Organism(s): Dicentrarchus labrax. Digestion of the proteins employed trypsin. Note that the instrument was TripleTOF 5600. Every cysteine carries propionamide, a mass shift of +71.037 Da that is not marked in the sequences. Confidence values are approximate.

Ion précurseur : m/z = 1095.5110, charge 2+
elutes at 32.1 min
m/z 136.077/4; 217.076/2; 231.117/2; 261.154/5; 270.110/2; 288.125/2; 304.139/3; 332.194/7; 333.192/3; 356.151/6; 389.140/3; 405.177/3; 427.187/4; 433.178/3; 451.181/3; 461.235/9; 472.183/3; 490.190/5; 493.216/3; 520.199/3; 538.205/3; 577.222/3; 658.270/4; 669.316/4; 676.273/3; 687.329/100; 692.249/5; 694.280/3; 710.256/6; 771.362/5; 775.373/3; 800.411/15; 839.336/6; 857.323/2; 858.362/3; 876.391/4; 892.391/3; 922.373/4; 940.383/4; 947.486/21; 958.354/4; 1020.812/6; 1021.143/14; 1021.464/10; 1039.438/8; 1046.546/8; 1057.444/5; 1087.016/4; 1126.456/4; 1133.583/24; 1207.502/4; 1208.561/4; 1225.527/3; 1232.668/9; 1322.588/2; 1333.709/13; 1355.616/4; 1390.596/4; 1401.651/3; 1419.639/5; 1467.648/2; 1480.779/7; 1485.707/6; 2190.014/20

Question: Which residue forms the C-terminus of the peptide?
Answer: Lysine, K.

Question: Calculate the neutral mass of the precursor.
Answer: Neutral mass: 2189.007 Da; formula: (m/z − 1.00728) × 2.

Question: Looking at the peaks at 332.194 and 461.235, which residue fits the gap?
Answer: The gap is 129.041, which matches glutamate (E), residue mass 129.043.

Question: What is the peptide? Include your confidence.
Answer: {"YGTESGDFTVSVFIPEEAGGK": "almost certain"}

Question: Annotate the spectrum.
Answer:
Y immonium	136.077
y3	261.154
y4	332.194
b4-H2O	433.178
b4	451.181
y5	461.235
b5-H2O	520.199
b5	538.205
b6-H2O	577.222
y7-H2O	669.316
y7	687.329
b7-H2O	692.249
b7	710.256
y8	800.411
b8-H2O	839.336
b8	857.323
b9-H2O	940.383
y9	947.486
b10-H2O	1039.438
y10	1046.546
b10	1057.444
precursor-NH3++	1087.016
b11-H2O	1126.456
y11	1133.583
b12-H2O	1225.527
y12	1232.668
y13	1333.709
b13	1390.596
y14	1480.779
b14-H2O	1485.707
precursor	2190.014

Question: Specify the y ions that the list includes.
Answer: y3, y4, y5, y7, y8, y9, y10, y11, y12, y13 and y14.

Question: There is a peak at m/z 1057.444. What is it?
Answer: m/z 1057.444, ion b10, the first 10 residues (YGTESGDFTV), charge 1+.

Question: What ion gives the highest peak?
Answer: Assignment for m/z 687.329: y7, i.e. the last 7 residues (PEEAGGK), charge 1+.

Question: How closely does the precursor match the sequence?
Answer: Theoretical m/z = 1095.5155, thus error = -4.1 ppm.